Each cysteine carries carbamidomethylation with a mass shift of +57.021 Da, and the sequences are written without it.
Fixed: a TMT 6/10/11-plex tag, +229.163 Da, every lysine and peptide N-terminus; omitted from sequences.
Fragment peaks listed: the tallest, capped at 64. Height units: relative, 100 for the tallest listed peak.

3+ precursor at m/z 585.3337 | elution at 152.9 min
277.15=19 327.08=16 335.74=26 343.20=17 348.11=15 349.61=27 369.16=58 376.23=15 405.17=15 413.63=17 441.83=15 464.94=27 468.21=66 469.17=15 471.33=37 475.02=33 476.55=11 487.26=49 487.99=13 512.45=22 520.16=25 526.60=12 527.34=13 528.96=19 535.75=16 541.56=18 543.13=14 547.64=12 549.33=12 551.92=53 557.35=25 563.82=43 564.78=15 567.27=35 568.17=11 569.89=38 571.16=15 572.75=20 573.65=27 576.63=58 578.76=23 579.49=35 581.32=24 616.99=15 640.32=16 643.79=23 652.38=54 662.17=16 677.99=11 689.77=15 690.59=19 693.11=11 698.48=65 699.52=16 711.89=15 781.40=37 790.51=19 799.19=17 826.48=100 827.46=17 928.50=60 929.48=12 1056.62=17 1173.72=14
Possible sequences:
- IQNIQFEAIVGHR - 0.99
PTMs: only the fixed ones | Share of listed intensity explained: 52% | Bond coverage: 10 of 12 | From protein: 17-beta-hydroxysteroid dehydrogenase 13 (Hsd17b13, Q5M875) | Location: 284-296 | Neutral mass: 1752.979 Da
Ions assigned:
343.20: b1
369.16: y3
464.94: y8²⁺
468.21: y4
469.17: y4 isotope
471.33: b2
487.26: b6²⁺
528.96: y9²⁺
551.92: b7²⁺
557.35: a3
579.49: precursor-H2O³⁺
581.32: y5
643.79: b9²⁺
652.38: y6
698.48: b4
699.52: b4 isotope
781.40: y7
790.51: b12²⁺
826.48: b5
827.46: b5 isotope
928.50: y8
929.48: y8 isotope
1056.62: y9
1173.72: b8

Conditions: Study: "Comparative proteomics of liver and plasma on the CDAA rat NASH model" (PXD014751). This one is from Rattus norvegicus. Conditions of this sample: strain: Han Wistar (RjHan:WI); time: 12 weeks on diet; diet: CDAA and CSAA animals mixed in one TMT plex. The protease used was trypsin. Measured on Orbitrap Fusion Lumos (CID). Fragment m/z values are accurate only to about 0.5.